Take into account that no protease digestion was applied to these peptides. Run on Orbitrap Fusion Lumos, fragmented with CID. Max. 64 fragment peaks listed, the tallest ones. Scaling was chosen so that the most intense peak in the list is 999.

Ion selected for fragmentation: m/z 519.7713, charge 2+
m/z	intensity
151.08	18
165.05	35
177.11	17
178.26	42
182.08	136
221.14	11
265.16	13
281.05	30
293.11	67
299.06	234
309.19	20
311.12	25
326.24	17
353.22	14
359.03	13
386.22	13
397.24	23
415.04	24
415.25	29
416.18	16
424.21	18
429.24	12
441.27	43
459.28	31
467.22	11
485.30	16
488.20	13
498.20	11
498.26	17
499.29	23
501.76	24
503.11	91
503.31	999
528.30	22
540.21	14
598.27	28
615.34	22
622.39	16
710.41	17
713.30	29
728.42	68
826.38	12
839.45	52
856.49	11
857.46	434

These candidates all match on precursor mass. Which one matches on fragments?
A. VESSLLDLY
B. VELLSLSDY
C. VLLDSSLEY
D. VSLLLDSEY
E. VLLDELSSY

Candidate C. Match counts for b and y ions: 2 for A, 2 for B, 12 for C, 4 for D and 7 for E.

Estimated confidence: probable
Could also be: LLVDSSLEY (outside chance)
Assigned peaks for the leading candidate: y1 at 182.08 | y2 at 311.12 | y3 at 424.21 | y5 at 598.27 | y6 at 713.30 | y7 at 826.38 | b3 at 326.24 | b4 at 441.27 | b5 at 528.30 | b6 at 615.34 | b7 at 728.42 | b8 at 857.46 | y2-H2O at 293.11 | b7-H2O at 710.41 | b8-H2O at 839.45 | internal LLDS at 429.24